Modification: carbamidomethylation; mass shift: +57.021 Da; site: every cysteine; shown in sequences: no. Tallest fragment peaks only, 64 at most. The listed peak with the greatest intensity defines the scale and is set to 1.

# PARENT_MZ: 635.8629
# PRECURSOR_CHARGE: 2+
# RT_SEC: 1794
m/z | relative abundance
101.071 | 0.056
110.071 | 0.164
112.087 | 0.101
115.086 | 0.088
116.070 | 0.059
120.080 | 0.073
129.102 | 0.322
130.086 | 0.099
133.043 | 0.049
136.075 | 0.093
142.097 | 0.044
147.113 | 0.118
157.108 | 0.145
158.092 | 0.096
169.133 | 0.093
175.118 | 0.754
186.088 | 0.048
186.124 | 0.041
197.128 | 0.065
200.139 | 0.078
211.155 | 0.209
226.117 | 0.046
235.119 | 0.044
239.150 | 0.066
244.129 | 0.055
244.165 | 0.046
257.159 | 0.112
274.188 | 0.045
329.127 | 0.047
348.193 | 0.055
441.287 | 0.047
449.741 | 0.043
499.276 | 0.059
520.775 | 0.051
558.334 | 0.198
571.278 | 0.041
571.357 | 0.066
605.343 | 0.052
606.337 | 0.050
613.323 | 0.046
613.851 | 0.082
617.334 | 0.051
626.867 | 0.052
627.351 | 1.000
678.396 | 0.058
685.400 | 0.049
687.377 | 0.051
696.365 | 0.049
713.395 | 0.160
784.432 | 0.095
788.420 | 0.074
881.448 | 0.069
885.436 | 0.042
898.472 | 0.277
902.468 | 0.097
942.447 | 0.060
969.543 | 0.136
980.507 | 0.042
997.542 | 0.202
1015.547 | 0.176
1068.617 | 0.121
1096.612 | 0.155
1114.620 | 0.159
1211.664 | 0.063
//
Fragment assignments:
  175.118 y1
  274.188 y2
  558.334 y5
  687.377 y6
  788.420 y7
  902.468 y8
  1015.547 y9
  1114.620 y10
  713.395 b6
  784.432 b7
  898.472 b8
  449.741 b8 2+
  997.542 b9
  499.276 b9 2+
  1096.612 b10
  157.108 y1-H2O
  158.092 y1-NH3
  257.159 y2-NH3
  885.436 y8-NH3
  239.150 b2-NH3
  696.365 b6-NH3
  348.193 b6-H2O 2+
  881.448 b8-NH3
  980.507 b9-NH3
  685.400 a6
  969.543 a9
  1068.617 a10
  627.351 prec-NH3 2+
  186.088 internal AN
  112.087 R-NH3 immonium
Candidate: RVLNTEANVVR (prob. 0.99)
PTMs: none | Molecular formula: C53H95N19O17 | Error: -3.2 ppm | Cleavages seen: 10 of 10 | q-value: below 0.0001 | Protein match: Sulfhydryl oxidase 1 (QSOX1, O00391) | Location: 217-227 | Taxon: Homo sapiens

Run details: The study covers Mycobacterium tuberculosis and Homo sapiens. Sample conditions: extract: FASP tryptic digest. Protease used: trypsin. MS/MS on Q Exactive, fragmentation by HCD.